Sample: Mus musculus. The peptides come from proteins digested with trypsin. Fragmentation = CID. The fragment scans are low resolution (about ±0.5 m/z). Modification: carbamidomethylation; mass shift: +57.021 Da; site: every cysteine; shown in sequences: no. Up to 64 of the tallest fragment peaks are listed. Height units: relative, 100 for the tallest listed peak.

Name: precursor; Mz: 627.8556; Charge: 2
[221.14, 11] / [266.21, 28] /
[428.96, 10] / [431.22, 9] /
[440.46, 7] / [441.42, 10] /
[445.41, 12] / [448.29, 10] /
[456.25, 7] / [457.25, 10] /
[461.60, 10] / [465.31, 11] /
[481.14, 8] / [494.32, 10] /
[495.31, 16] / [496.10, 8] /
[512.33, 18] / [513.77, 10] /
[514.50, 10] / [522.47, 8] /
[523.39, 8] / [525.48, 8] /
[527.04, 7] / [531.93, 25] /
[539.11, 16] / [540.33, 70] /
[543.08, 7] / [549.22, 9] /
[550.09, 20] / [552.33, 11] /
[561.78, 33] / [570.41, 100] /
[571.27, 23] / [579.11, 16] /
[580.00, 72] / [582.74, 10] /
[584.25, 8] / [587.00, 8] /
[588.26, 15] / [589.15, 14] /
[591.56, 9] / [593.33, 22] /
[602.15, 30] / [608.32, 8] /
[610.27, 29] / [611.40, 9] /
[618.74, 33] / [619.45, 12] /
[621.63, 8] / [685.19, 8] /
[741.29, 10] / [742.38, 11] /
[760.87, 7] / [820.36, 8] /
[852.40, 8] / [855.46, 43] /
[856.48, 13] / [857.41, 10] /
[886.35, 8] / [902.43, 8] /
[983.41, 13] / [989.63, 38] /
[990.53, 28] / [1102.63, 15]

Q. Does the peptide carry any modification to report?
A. Yes, as follows: a heavy SILAC label on K2, a heavy SILAC label on K3 and a heavy SILAC label on K10.

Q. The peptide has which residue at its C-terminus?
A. Lysine, i.e. K.

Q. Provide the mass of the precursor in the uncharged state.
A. Result 1253.697 Da; calc: (m/z − 1.00728) × 2.

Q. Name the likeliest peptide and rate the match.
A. MK(+6)K(+6)NMEQTVK(+6)
Confidence: 99%

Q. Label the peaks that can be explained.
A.
- y7+, 855.46
- y8+, 989.63
- prec-H2O++, 618.74
- y5+, 610.27
- b2+, 266.21
- y8+ isotope, 990.53
- y5-NH3+, 593.33
- y8++, 495.31
- b9+, 1102.63
- y7+ isotope, 856.48
- y6+, 741.29
- b4+, 514.50
- y5+ isotope, 611.40
- b7+, 902.43

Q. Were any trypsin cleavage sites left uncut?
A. The peptide contains none.

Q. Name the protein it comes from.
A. Myosin-2 (Myh2, G3UW82), residues 1789 to 1798 (other genes whose proteins hold it: 3).

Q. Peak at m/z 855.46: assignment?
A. The peak at m/z 855.46 is assigned to y7+, which represents the last 7 residues (NMEQTVK), charge 1+.

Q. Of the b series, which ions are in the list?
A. b2, b4, b7 and b9.